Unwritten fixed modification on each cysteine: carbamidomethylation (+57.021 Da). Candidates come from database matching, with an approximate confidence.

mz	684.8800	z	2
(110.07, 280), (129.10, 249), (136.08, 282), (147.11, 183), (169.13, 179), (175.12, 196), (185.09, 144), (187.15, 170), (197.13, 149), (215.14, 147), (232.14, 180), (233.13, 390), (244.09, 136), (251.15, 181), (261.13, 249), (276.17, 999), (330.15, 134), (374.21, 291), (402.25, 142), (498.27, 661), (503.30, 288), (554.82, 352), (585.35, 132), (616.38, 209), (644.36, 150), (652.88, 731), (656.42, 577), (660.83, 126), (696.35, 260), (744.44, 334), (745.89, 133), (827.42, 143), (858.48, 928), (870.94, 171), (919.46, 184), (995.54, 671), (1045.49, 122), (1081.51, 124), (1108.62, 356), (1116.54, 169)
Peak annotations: 175.12 is y1; 232.14 is y2; 402.25 is y4; 503.30 is y5; 616.38 is y6; 744.44 is y7; 858.48 is y8; 995.54 is y9; 498.27 is y9^2; 1108.62 is y10; 554.82 is y10^2; 261.13 is b2; 374.21 is b3; 197.13 is b2-CH4SO; 233.13 is a2; 652.88 is precursor-CH4SO^2; 187.15 is IT-CO internal; 215.14 is IT internal; 251.15 is LH internal; 110.07 is H immonium
Possible identities: {"M[Oxidation]ILHNQITGIGR": "very high, 99%"}
Molecular formula: C58H101N19O17S
Matched intensity: 60%
Species: Homo sapiens
Neutral mass: 1367.745 Da

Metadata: In terms of species, the sample is from Homo sapiens. Tandem mass spectra were obtained by HCD.